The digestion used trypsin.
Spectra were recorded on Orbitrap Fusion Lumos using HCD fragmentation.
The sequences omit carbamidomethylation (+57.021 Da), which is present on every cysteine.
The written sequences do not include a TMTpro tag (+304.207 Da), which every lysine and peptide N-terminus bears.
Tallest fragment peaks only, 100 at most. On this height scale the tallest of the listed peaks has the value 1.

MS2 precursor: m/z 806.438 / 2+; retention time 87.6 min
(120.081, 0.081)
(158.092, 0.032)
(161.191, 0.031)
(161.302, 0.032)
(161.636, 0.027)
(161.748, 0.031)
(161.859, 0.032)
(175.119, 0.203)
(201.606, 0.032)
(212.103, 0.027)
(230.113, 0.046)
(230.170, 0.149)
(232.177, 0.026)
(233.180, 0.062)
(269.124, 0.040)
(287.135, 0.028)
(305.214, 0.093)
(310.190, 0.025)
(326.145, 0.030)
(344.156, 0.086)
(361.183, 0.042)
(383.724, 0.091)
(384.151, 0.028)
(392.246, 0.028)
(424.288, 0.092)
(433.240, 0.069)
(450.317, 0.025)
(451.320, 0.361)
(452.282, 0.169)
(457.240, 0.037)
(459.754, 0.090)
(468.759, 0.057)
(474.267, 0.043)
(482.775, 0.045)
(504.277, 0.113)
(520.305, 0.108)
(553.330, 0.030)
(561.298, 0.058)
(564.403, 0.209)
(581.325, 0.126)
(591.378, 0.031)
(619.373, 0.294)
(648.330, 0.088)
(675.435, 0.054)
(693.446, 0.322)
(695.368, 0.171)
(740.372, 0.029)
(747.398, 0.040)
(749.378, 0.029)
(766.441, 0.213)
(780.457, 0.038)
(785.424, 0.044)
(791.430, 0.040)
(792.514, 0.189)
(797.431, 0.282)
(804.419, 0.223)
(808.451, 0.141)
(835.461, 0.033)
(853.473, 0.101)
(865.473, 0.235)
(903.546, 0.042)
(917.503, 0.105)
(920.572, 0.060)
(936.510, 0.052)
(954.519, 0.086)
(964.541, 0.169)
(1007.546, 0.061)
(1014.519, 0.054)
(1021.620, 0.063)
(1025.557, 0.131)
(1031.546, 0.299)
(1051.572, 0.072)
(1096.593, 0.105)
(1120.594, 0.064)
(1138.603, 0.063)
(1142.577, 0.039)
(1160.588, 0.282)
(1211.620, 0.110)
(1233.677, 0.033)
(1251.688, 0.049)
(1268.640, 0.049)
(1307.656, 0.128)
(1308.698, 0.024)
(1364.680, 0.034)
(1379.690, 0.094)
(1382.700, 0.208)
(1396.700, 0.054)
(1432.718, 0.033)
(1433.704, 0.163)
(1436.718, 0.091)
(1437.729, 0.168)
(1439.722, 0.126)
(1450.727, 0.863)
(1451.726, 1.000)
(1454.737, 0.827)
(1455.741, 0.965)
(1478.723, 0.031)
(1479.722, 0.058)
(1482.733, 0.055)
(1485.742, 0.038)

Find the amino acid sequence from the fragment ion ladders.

The precursor ion (m/z 806.438, charge 2+) has a neutral mass of 1610.861 Da.

The y ladder begins at 19.018 (water plus a proton) and is read from the C-terminus:
y1 175.119: +156.101 = R
y ion 361.183: +186.064 = possibly W, or A + D, or E + G
y ion 474.267: +113.084 = L/I
y ion 561.298: +87.031 = S
y ion 648.330: +87.032 = S
y ion 747.398: +99.068 = V
y ion 804.419: +57.021 = G
y ion 917.503: +113.084 = L/I
y ion 1031.546: +114.043 = N
y ion 1160.588: +129.042 = E
Last y ion to MH+: 451.28 = F with the terminal +304.21

b-ion ladder, read starting at the N-terminus, from a single proton (1.007):
b1 452.282: +451.275 = F with the terminal +304.21
b2 581.325: +129.043 = E
b3 695.368: +114.043 = N
b4 808.451: +113.083 = L/I
b5 865.473: +57.022 = G
b6 964.541: +99.068 = V
b7 1051.572: +87.031 = S
b8 1138.603: +87.031 = S
b9 1251.688: +113.085 = L/I
The gap from the last b ion to the whole peptide (MH+, less water) is 342.17, which corresponds to possibly R + W

Putting the steps together: FENLGVSSL<186.064>R. This is not a full sequence. Read L as L or I.

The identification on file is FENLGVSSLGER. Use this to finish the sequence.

GE weighs 186.064, for the gap of 186.064.
Its calculated mass is 1610.859 Da, and the precursor gives 1610.861.

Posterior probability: 99%
Assigned peaks: 120.081 [immonium F], 158.092 [y1-NH3], 175.119 [y1], 287.135 [y2-NH3], 305.214 [tag ion], 344.156 [y3-NH3], 361.183 [y3], 424.288 [a1], 452.282 [b1], 457.240 [y4-NH3], 474.267 [y4], 553.330 [a2], 561.298 [y5], 581.325 [b2], 648.330 [y6], 695.368 [b3], 747.398 [y7], 780.457 [a4], 791.430 [b4-NH3], 797.431 [p-H2O^2], 804.419 [y8], 808.451 [b4], 865.473 [b5], 917.503 [y9], 964.541 [b6], 1014.519 [y10-NH3], 1031.546 [y10], 1051.572 [b7], 1120.594 [b8-H2O], 1138.603 [b8], 1142.577 [y11-H2O], 1160.588 [y11], 1233.677 [b9-H2O], 1251.688 [b9]
Looks chimeric with: SQVFSTAADGQTQVEIK [z=3] - 451.320 [y1], 520.305 [b2], 564.403 [y2], 619.373 [b3], 693.446 [y3], 766.441 [b4], 792.514 [y4], 853.473 [b5], 920.572 [y5], 954.519 [b6], 1021.620 [y6], 1025.557 [b7], 1096.593 [b8], 1211.620 [b9], 1268.640 [b10], 1396.700 [b11]